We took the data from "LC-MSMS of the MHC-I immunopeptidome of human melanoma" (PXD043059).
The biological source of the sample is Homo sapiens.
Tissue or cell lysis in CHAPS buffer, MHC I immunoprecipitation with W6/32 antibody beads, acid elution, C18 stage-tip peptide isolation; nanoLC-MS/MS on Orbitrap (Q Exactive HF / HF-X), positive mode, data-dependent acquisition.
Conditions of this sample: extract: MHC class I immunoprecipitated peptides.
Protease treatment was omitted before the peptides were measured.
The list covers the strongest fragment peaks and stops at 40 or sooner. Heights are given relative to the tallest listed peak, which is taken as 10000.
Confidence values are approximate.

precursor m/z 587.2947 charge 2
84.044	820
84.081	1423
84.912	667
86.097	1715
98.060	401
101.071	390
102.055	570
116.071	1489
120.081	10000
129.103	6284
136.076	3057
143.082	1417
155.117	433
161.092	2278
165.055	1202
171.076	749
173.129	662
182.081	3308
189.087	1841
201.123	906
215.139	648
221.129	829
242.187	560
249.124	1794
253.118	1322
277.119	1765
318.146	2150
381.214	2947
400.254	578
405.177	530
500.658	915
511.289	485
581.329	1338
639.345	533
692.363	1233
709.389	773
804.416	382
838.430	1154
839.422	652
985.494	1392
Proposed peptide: STFEQSIKAY (0.99)
Modifications: none
Theoretical neutral mass: 1172.5714 Da
Share of listed intensity explained: 75%
Source protein: Meckelin (TMEM67, Q5HYA8)
Position in protein: 865-874
Protein's organism: Homo sapiens
Order not shown by the fragments: S1-T2, S6-I7
Assignments:
E-H2O immonium: 84.04
K-NH3 immonium: 84.08
L/I immonium: 86.10
Q immonium: 101.07
E immonium: 102.06
F immonium: 120.08
Y immonium: 136.08
a2: 161.09
b2-H2O: 171.08
internal-SI-CO: 173.13
y1: 182.08
b2: 189.09
internal-SI: 201.12
internal-TF-CO: 221.13
internal-IK: 242.19
internal-TF: 249.12
y2: 253.12
internal-FE: 277.12
b3-H2O: 318.15
y3: 381.21
internal-SIKA: 400.25
internal-FEQ: 405.18
y5: 581.33
y6-NH3: 692.36
y6: 709.39
y7: 838.43
y8: 985.49